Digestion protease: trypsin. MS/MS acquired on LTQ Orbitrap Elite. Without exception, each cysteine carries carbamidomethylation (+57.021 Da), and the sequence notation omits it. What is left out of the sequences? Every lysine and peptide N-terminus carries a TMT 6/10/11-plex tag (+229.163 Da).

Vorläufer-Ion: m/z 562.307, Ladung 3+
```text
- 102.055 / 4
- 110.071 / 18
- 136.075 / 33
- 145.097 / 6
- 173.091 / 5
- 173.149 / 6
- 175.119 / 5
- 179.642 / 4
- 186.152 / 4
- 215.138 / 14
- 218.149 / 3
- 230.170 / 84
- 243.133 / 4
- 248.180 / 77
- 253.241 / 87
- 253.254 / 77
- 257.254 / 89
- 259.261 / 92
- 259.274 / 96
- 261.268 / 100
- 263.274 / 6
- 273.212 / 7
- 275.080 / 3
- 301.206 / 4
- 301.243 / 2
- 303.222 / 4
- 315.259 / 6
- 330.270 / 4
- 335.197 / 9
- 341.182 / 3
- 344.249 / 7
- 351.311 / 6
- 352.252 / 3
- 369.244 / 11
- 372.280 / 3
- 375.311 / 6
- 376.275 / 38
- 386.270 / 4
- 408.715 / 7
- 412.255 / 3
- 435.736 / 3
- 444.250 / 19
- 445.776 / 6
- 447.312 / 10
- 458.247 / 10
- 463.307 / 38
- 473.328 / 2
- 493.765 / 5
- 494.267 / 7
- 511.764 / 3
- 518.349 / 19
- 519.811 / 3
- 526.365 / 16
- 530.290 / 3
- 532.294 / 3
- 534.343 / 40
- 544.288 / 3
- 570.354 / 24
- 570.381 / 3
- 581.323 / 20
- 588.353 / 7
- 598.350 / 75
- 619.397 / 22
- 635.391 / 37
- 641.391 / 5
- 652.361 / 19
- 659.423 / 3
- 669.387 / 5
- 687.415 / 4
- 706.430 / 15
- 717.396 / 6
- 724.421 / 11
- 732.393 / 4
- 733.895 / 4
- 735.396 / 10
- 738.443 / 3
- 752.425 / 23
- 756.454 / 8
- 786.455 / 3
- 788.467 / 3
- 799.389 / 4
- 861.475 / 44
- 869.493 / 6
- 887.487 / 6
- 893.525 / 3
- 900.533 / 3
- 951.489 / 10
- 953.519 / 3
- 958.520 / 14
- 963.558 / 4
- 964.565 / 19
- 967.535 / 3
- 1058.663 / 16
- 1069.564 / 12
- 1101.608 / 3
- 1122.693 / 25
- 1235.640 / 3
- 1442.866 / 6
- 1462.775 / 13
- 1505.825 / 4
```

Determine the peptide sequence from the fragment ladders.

Neutral precursor mass: 1683.899 Da, from m/z 562.307 at charge 3+.

y ladder from the C-terminus, baseline water + proton = 19.018:
y1 376.275: +357.257 = K(+229.16)
y2 463.307: +87.032 = S
y3 534.343: +71.036 = A
y4 635.391: +101.048 = T
y5 706.430: +71.039 = A
y6 869.493: +163.063 = Y
The gap from the last y ion to the whole peptide (MH+) is 815.41, which corresponds to a gap, not read here

From a start of one proton (1.007), the b ions read from the N-terminal end:
b1 386.270: +385.263 = R with the terminal +229.16
b3 598.350: +212.080 = tentatively D + P, order unknown
b4 669.387: +71.037 = A

b 669.387 plus y 869.493 differs from the neutral mass plus two protons by 147.03 = M(+15.99)

The steps fix R(212.080 Da)AM(+15.99)YATASK, where a mass stands for residues that they leave open.

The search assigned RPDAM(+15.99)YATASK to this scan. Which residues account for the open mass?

The gap of 212.080 is PD, calculated 212.080.
Its calculated mass is 1683.902 Da, and the precursor gives 1683.899.

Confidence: confident, 99%
Peaks accounted for:
- y1, 376.275
- y2, 463.307
- y3, 534.343
- y4, 635.391
- y5, 706.430
- y6, 869.493
- y8^2, 544.288
- b1, 386.270
- b3, 598.350
- b4, 669.387
- b4^2, 335.197
- b5^2, 408.715
- y10-64, 1235.640
- b3-17, 581.323
- b4-17, 652.361
- b5-64, 752.425
- b5-17, 799.389
- a3, 570.354
- a4, 641.391
- immonium Y, 136.075
- tag ion, 230.170